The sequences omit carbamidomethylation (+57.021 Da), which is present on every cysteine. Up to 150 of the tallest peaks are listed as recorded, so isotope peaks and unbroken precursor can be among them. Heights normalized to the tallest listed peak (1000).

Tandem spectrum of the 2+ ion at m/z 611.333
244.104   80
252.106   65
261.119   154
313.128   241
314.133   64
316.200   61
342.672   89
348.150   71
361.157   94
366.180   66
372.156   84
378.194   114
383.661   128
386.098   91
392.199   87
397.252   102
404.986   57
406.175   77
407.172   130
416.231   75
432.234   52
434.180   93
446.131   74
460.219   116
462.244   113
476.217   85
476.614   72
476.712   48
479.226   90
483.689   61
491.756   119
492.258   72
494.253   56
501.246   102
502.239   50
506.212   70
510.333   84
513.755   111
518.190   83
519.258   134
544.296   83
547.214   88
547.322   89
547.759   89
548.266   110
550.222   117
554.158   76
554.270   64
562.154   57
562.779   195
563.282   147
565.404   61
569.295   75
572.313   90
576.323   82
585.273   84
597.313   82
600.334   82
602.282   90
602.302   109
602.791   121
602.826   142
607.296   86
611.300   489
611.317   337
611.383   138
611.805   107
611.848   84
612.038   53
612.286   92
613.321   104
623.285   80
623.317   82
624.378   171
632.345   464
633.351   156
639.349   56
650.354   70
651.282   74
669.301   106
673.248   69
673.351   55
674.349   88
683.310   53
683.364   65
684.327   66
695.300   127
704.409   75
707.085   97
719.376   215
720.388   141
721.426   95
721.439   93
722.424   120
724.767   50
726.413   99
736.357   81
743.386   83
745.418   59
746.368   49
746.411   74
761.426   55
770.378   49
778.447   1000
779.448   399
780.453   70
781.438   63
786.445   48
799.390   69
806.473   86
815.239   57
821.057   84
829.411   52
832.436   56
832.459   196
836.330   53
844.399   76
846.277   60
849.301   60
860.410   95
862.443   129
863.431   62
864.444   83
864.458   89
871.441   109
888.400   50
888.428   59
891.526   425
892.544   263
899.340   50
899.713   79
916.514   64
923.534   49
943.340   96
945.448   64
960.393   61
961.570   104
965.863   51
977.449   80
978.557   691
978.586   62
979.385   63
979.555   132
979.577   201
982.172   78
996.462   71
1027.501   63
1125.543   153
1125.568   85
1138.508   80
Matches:
  GWSIGPNHLIK - 99%
Elemental formula: C57H88N16O14 | Calculated mass: 1220.6666 Da | Matched intensity: 25% | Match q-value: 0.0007 | Observed mass: 1220.651 Da
Interpreted peaks:
b(2) 244.104
b(3)-H2O 313.128
b(3)-H2O iso1 314.133
GPNH internal 406.175
b(5) 501.246
y(4) 510.333
parent-NH3++ 602.826
y(5) 624.378
b(7)-NH3 695.300
y(6)-NH3 704.409
y(6) 721.439
y(7)-NH3 761.426
y(7) 778.447
y(7) iso1 779.448
y(7) iso2 780.453
y(8) 891.526
b(9)-NH3 945.448
y(9) 978.557
y(9) iso1 979.555

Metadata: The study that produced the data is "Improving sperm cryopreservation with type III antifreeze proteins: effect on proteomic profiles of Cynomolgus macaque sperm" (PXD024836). Conditions of this sample: organism: Macaca fascicularis; material: sperm. Peptides were produced with trypsin as the protease. Measured on timsTOF Pro.